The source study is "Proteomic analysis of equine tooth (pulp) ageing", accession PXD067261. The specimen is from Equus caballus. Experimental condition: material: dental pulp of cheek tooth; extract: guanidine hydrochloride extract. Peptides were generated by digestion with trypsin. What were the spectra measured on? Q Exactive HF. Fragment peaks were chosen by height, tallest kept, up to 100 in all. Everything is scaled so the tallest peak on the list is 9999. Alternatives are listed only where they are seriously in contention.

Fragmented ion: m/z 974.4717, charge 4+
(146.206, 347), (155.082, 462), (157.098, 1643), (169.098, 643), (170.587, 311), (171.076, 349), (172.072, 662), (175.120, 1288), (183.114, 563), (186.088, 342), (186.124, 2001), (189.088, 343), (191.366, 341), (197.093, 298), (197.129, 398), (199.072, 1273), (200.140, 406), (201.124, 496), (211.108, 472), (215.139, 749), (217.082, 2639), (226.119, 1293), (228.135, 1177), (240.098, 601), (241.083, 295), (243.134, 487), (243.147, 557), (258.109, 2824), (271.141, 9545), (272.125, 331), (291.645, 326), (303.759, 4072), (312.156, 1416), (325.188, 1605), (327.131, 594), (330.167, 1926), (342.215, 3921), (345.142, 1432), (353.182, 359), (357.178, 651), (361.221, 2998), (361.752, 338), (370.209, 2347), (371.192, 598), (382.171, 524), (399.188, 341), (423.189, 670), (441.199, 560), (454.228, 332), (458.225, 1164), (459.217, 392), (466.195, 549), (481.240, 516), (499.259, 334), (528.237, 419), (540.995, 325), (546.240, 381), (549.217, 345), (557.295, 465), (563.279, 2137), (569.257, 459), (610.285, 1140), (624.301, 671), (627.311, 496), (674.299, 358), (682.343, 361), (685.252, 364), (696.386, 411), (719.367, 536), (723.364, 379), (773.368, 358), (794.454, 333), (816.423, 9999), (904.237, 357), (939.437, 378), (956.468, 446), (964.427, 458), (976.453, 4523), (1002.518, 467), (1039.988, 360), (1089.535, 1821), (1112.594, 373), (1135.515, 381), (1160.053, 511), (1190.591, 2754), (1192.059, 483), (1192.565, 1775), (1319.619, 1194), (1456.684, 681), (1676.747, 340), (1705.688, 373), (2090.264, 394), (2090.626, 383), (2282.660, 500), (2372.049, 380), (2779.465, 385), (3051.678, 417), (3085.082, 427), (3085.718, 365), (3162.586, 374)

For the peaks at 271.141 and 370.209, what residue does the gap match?
The step is 99.068; valine (V) has residue mass 99.068 and matches it.

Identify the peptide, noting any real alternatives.
VGNVQELSELSEQVLETLHDAM(ox)HETLC(cam)PGVSDVSR
Confidence: near certain

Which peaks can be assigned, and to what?
175.120 [y1], 361.221 [y3], 563.279 [y5], 719.367 [y7], 816.423 [y8], 976.453 [y9], 1089.535 [y10], 1190.591 [y11], 1319.619 [y12], 1456.684 [y13], 1135.515 [y20^2], 1192.059 [y21^2], 157.098 [b2], 271.141 [b3], 370.209 [b4], 627.311 [b6], 956.468 [b9], 459.217 [y4-NH3], 1160.053 [y21-CH4SO^2], 353.182 [b4-NH3], 481.240 [b5-NH3], 610.285 [b6-NH3], 723.364 [b7-NH3], 939.437 [b9-NH3], 243.147 [a3], 342.215 [a4], 155.082 [internal PG], 172.072 [internal GN], 183.114 [internal LS-H2O], 189.088 [internal SE-CO], 197.129 [internal TL-H2O], 199.072 [internal SE-H2O], 200.140 [internal VQ-CO], 201.124 [internal LS], 215.139 [internal TL], 217.082 [internal SE], 228.135 [internal VQ], 240.098 [internal QE-H2O], 243.134 [internal EL], 258.109 [internal QE], 312.156 [internal ELS-H2O], 327.131 [internal SEQ-H2O], 330.167 [internal ELS], 345.142 [internal SEQ], 357.178 [internal VQE], 371.192 [internal QEL], 458.225 [internal QELS]